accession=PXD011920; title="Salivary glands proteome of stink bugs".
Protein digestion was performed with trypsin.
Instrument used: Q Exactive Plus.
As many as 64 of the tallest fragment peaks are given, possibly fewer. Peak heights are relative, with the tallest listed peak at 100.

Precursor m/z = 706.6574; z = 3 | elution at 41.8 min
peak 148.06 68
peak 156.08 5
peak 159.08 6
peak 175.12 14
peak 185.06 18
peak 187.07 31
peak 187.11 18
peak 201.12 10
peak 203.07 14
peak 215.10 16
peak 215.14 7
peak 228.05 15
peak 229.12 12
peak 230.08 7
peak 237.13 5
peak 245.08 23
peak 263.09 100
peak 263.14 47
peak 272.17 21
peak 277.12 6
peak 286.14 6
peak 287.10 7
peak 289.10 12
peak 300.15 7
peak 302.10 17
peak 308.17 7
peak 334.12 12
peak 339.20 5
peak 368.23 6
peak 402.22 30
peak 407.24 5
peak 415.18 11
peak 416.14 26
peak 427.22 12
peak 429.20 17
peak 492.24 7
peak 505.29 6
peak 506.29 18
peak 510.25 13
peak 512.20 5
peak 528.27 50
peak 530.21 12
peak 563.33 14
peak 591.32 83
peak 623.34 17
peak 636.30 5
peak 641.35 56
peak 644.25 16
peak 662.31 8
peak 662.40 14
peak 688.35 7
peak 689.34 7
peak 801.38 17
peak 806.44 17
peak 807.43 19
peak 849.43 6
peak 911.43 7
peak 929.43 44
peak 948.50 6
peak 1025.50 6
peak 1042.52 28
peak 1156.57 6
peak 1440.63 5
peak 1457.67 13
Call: TPSE[Methyl]VIC[Carbamidomethyl]QINDGEIDVADE
Confidence: fairly high
Modified residues: methylation on E4 and carbamidomethylation on C7 | Formula: C87H140N22O37S | Theoretical neutral mass: 2116.9470 Da | Error: +1.6 ppm | Intensity explained: 61% | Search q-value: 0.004 | Precursor neutral mass: 2116.950 Da | Order taken from the database: T1-S3, D11-E13, I14-V16
Fragment assignments: 148.06 y1+, 263.09 y2+, 334.12 y3+, 286.14 b3+, 429.20 b4+, 528.27 b5+, 641.35 b6+, 801.38 b7+, 929.43 b8+, 1042.52 b9+, 1156.57 b10+, 1457.67 b13+, 245.08 y2-H2O+, 415.18 y4-H2O+, 530.21 y5-H2O+, 510.25 b5-H2O+, 623.34 b6-H2O+, 911.43 b8-H2O+, 1025.50 b9-NH3+, 1440.63 b13-NH3+, 159.08 GE-CO internal, 187.07 GE internal, 187.11 DV-CO internal, 201.12 ID-CO internal, 215.10 DV internal, 229.12 ID internal, 230.08 ND internal, 287.10 NDG internal, 289.10 C[Carbamidomethyl]Q internal, 300.15 GEI internal, 302.10 DGE internal, 416.14 NDGE internal, 427.22 PSE[Methyl]V internal